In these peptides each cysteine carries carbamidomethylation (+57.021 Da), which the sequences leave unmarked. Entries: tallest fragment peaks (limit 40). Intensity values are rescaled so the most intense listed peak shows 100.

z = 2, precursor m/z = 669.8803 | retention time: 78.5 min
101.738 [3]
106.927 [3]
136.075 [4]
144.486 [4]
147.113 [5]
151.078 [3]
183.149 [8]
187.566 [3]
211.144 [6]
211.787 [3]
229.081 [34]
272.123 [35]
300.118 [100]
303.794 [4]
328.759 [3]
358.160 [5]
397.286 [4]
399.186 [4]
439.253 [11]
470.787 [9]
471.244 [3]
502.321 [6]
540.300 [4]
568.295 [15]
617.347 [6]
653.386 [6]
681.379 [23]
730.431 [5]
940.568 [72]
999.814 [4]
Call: [+42.0106]-ADAVPLLDELIK, confident, 99%
PTMs: acetylation on the N-terminus
Molecular formula: C61H103N13O20
Precursor error: +1.4 ppm
Share of listed intensity explained: 88%
Bond coverage: 7 of 11
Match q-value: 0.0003
Source protein: WD repeat-containing protein 91 (LOC116293749, A0A6P8HKZ7)
Measured neutral mass: 1337.746 Da
Annotation: 147.113: y1; 502.321: y4; 617.347: y5; 730.431: y6; 940.568: y8; 470.787: y8^2+; 229.081: b2; 300.118: b3; 399.186: b4; 272.123: a3; 183.149: PL-28 internal; 211.144: PL internal; 358.160: LDE internal; 439.253: PLLD internal; 471.244: LLDE internal; 568.295: PLLDE internal; 681.379: PLLDEL internal

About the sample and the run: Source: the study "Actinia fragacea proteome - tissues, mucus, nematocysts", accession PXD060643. Organism: Actinia fragacea. The sample: material: nematocysts; extract: SDT buffer protein extract, trypsin digest. Proteins were subjected to digestion with trypsin. What were the spectra measured on? Q Exactive HF.